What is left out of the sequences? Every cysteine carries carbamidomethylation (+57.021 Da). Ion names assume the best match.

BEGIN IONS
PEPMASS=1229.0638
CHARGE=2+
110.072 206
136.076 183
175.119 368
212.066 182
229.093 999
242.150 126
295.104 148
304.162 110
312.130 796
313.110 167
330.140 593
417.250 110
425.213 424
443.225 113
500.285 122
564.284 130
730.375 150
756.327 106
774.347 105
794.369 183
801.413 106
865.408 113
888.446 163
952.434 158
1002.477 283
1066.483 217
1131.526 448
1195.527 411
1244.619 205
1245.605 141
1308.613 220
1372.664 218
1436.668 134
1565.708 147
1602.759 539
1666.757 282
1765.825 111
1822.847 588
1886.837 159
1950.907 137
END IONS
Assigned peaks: immonium Y at 136.076, y1 at 175.119, b2-NH3 at 212.066, b2 at 229.093, internal LQ at 242.150, y2 at 304.162, b3-H2O at 312.130, b3 at 330.140, b4-H2O at 425.213, b4 at 443.225, y4-CH4SO at 500.285, y4 at 564.284, y6-CH4SO at 730.375, b7-NH3 at 774.347, y6 at 794.369, y7-CH4SO at 801.413, y7 at 865.408, y8-CH4SO at 888.446, y8 at 952.434, y9 at 1066.483, y10-CH4SO at 1131.526, y10 at 1195.527, y11-CH4SO at 1244.619, y11 at 1308.613, y12-CH4SO at 1372.664, y12 at 1436.668, y13 at 1565.708, y14-CH4SO at 1602.759, y14 at 1666.757, y15-CH4SO at 1765.825, y16-CH4SO at 1822.847, y16 at 1886.837, y17-CH4SO at 1950.907
Likeliest peptide: NNTLQGYTEQIENSATEM(+15.99)LER - confident, 99%
PTMs: oxidation on M18 | Molecular formula: C100H161N29O41S | Precursor error: +0.2 ppm | Backbone bonds with an ion: 16 of 20 | Residues whose order the peaks leave open: G6-Y7, T16-E17, M18-L19

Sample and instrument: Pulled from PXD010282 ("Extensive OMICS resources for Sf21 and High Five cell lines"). The study covers Spodoptera frugiperda and Trichoplusia ni. The sample: strain: Sf21; material: cells; extract: tryptic peptides, high pH reversed-phase prefractionated; method: MaxQuant Andromeda peak list, HCD FTMS. The protease used was trypsin. Peaks come from MaxQuant's processed lists, in which most multiply charged fragments are given as 1+.